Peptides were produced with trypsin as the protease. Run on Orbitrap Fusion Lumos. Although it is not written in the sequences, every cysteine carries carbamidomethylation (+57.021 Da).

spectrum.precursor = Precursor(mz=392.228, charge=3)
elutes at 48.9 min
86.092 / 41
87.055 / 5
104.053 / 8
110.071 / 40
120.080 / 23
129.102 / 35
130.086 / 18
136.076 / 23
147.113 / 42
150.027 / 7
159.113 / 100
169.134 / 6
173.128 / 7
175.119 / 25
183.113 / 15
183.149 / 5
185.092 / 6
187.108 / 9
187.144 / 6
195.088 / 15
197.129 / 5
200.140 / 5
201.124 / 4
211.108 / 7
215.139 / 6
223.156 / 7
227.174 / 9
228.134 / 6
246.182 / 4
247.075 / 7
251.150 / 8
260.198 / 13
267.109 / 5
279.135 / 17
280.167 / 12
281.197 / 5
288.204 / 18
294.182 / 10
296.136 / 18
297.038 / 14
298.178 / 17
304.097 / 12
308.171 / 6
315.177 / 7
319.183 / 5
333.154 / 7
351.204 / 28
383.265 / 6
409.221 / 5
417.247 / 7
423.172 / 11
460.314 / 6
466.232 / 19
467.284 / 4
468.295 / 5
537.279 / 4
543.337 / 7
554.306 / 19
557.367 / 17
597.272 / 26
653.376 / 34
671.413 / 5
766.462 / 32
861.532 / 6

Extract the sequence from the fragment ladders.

Neutral precursor mass: 1173.662 Da, from m/z 392.228 at charge 3+.

y-ion series, C-terminus onward, starting at 19.018 (water plus a proton):
y1 175.119: +156.101 = R
y2 288.204: +113.085 = L/I
y3 417.247: +129.043 = E
y4 554.306: +137.059 = H
y5 653.376: +99.070 = V
y6 766.462: +113.086 = L/I
Delta mass, final y ion to intact peptide (MH+): 408.21 = an open gap

The b-ion series, read from the N-terminus, with a start of 1.007 (one proton):
b2 215.139: +214.132 = a gap that fits L/I + T (order open)
b4 409.221: +194.082 = a gap that fits G + H (order open)

So far the sequence reads (214.132 Da)(194.082 Da)LVHELR, with masses in place of the unread parts. L is written for L/I.

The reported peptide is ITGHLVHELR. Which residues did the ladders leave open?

IT weighs 214.132, for the gap of 214.132.
GH weighs 194.080, for the gap of 194.082.
Whole peptide: calculated 1173.662 Da, measured 1173.662.

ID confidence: very high, 99%
Marked peaks: [(110.071, "imm H"), (175.119, "y1+"), (187.144, "a2+"), (197.129, "b2-H2O+"), (215.139, "b2+"), (288.204, "y2+"), (296.136, "TGH internal"), (308.171, "GHL internal"), (409.221, "b4+"), (417.247, "y3+"), (537.279, "y4-NH3+"), (554.306, "y4+"), (653.376, "y5+"), (766.462, "y6+")]